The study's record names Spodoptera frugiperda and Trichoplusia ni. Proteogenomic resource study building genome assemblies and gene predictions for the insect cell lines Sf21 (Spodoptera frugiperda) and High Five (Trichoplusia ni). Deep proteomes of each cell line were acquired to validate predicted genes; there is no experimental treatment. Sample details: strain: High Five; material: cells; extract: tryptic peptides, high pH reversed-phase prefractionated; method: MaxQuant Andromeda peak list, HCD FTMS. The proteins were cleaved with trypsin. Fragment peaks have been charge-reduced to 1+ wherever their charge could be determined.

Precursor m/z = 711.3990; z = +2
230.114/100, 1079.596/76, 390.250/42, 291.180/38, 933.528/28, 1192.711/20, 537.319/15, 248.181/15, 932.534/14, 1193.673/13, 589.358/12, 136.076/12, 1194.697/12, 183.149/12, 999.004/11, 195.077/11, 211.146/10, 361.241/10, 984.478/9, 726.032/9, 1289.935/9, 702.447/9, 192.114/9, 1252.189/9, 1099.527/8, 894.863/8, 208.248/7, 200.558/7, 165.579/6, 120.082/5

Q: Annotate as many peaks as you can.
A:
230.114  b_2
1079.596  y_9
932.534  y_8
589.358  y_5
361.241  y_3
702.447  y_6
120.082  immonium F

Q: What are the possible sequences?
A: TQIFTEILDTLK, 0.99

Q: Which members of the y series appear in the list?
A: y3, y5, y6, y8 and y9.

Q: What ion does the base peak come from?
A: m/z 230.114 represents b_2, namely the first 2 residues (TQ), charge 1+.